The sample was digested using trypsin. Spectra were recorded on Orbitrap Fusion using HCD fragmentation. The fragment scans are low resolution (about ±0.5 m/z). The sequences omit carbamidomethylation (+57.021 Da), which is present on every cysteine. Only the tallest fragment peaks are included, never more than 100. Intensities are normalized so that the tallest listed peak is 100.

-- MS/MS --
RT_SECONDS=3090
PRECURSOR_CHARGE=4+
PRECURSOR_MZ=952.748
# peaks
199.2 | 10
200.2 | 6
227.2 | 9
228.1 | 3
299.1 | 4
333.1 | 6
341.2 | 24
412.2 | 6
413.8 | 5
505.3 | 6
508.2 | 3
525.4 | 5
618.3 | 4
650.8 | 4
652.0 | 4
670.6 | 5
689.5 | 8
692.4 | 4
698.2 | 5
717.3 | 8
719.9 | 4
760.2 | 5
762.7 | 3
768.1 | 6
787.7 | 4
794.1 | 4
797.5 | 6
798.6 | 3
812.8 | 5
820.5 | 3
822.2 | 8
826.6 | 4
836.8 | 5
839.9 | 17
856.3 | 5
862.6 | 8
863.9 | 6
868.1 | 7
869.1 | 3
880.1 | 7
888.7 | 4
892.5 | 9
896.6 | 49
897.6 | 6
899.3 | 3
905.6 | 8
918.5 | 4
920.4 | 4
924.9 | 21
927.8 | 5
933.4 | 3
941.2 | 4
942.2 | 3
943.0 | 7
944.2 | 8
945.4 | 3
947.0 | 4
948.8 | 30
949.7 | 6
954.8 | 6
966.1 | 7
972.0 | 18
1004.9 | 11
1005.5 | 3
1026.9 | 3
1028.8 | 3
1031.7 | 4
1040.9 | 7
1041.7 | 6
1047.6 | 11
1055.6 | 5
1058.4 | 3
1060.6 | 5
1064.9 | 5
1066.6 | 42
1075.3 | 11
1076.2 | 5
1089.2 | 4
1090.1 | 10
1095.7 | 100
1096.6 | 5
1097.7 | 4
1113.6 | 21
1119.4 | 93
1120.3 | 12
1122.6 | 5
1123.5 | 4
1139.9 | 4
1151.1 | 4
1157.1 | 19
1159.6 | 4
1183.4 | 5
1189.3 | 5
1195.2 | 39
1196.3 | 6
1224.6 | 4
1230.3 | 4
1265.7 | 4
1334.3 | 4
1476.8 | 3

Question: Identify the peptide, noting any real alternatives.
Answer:
- IINLASGQVSIQHGLKGPNHAVVTACSTGAHAIGDASR (98%)

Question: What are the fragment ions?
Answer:
mz,ion
199.2,a2
227.2,b2
333.1,y3
341.2,b3
505.3,y5
525.4,b5
618.3,y6
689.5,y7
797.5,b8
798.6,b8 isotope
826.6,y8
896.6,b9
941.2,y19++
1004.9,y30+++
1047.6,y31+++
1055.6,y11
1066.6,y32+++
1075.3,y22++
1157.1,y35+++

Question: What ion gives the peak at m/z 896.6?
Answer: The m/z 896.6 peak is b9, meaning the first 9 residues (IINLASGQV), charge 1+.

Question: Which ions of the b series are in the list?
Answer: b2, b3, b5, b8 and b9.

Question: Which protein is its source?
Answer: 3-oxoacyl-[acyl-carrier-protein] synthase 2 (fabF, A0AAX3WIU5), residues 145 to 182 (other genes whose proteins hold it: 1).